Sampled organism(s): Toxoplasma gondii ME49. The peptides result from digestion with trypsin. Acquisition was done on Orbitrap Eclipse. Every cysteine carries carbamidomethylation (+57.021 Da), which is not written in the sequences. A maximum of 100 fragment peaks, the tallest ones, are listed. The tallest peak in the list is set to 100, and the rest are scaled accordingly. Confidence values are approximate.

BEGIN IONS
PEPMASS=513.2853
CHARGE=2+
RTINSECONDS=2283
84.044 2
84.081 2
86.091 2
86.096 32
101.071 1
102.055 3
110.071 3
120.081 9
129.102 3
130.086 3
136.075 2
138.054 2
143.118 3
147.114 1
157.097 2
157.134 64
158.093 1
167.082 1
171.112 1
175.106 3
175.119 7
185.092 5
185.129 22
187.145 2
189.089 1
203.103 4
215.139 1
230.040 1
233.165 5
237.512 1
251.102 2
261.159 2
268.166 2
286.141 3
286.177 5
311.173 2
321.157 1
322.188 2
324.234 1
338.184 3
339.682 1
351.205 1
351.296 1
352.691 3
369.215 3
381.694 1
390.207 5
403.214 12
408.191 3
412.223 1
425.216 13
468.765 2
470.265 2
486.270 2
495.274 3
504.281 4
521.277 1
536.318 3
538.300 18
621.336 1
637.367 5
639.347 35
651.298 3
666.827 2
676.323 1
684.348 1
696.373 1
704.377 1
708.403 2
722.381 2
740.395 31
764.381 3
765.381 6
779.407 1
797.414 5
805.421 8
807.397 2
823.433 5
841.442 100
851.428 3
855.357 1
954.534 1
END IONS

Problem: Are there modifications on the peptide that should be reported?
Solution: Nope.

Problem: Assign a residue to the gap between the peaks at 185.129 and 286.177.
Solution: A residue mass of 101.048, that of threonine (T), matches the observed gap of 101.048.

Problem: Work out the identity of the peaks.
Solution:
y1+	175.12
y2+	338.18
y3+	425.22
y4+	538.30
y5+	639.35
y6+	740.40
y7+	841.44
y8+	954.53
b2+	185.13
b3+	286.18
y1-NH3+	158.09
y2-NH3+	321.16
y3-NH3+	408.19
y4-NH3+	521.28
y5-H2O+	621.34
y5-H2O++	311.17
y6-H2O+	722.38
y7-H2O+	823.43
y7-H2O++	412.22
y8-H2O++	468.77
b3-H2O+	268.17
b4-H2O+	369.22
b5-H2O+	470.27
a2+	157.13
prec-H2O++	504.28
int(TT-CO)	175.11
int(TT-H2O)	185.09
int(IT-CO)	187.15
int(TT)	203.10
int(IT)	215.14
int(SY)	251.10
immonium L/I	86.10
immonium Y	136.08

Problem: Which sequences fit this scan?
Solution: AITTTISYR
Conf.: very strong, 99%
Other candidates: none close

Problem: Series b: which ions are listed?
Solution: b2 and b3.

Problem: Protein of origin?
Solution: LITAF domain-containing protein (TGME49_246220, S8EV43), residues 52 to 60.

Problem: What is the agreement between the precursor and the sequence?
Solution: Theoretical m/z 513.2849; mass error +0.7 ppm.